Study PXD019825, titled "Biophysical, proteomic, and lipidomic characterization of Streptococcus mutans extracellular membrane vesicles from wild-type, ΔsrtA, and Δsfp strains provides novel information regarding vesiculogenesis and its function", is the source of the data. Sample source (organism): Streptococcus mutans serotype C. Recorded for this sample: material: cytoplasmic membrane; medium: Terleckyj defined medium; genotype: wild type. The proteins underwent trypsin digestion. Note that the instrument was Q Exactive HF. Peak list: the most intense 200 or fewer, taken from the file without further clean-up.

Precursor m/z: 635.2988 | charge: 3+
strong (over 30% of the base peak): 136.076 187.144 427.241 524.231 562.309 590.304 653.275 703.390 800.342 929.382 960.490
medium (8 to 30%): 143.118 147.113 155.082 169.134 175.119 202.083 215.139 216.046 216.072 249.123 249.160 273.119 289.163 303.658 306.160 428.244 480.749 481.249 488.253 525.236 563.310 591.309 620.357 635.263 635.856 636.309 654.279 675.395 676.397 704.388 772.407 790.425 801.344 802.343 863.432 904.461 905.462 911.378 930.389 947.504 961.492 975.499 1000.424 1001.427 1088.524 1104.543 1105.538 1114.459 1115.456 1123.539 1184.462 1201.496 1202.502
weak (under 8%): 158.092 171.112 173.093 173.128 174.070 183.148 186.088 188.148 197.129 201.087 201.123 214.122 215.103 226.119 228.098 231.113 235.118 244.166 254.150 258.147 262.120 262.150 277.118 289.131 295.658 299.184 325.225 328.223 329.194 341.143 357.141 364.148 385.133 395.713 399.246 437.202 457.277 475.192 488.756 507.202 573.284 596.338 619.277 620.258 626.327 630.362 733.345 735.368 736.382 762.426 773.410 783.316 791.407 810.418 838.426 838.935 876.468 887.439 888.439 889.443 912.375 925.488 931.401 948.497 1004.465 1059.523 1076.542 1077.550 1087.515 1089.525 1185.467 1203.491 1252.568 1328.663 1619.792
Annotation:
y1 +R	175.119
y2 +M	306.160
y3 +M	437.202
y4 +S	524.231
y5 +E	653.275
y6 +F	800.342
y7 +E	929.382
y8 +A	1000.424
y9 +N	1114.459
y10 +S	1201.496
b3 +RAA	299.184
b4 +Q	427.241
b4^2+	214.122
b5 +Y	590.304
b5^2+	295.658
b6 +I	703.390
b7 +S	790.425
b7^2+	395.713
b8 +N	904.461
b9 +A	975.499
b9^2+	488.253
b10 +E	1104.543
y1-NH3	158.092
y2-NH3	289.131
y4-NH3	507.202
y6-NH3	783.316
y7-H2O	911.378
y10-NH3	1184.462
b7-H2O	772.407
b8-NH3	887.439
b10-NH3	1087.515
a4	399.246
a5	562.309
a6	675.395
a7	762.426
a8	876.468
a9	947.504
a10	1076.542
internal AE-CO	173.093
internal IS-CO	173.128
internal NA	186.088
internal AE	201.087
internal IS	201.123
internal SN	202.083
internal EF-CO	249.123
internal SNA	273.119
internal EF	277.118
internal FES	364.148
imm. Y	136.076
b4 isotope	428.244
b9^2+ isotope	488.756
y4 isotope	525.236
a5 isotope	563.310
b5 isotope	591.309
y5 isotope	654.279
a6 isotope	676.397
b6 isotope	704.388
b7-H2O isotope	773.410
y6 isotope	801.344
y6 2nd isotope	802.343
b8 isotope	905.462
y7-H2O isotope	912.375
y7 isotope	930.389
y7 2nd isotope	931.401
y8 isotope	1001.427
a10 isotope	1077.550
b10-NH3 isotope	1088.524
b10-NH3 2nd isotope	1089.525
b10 isotope	1105.538
y9 isotope	1115.456
y10-NH3 isotope	1185.467
y10 isotope	1202.502
Assignment: RAAQYISNAEFESMMR (confidence 0.99)
Mods: none
Calculated monoisotopic mass: 1902.8717 Da
Precursor error: +1.5 ppm
Share of listed intensity explained: 70%
Cleavages seen: 13 of 15
Further peaks fit a co-eluting peptide: TLLYGPM[Oxidation]KPVGLEYPQDYKGPR (4+, m/z 635.33): b2 215.139, b3 328.223, y3 329.194, y7 863.432, y8 960.490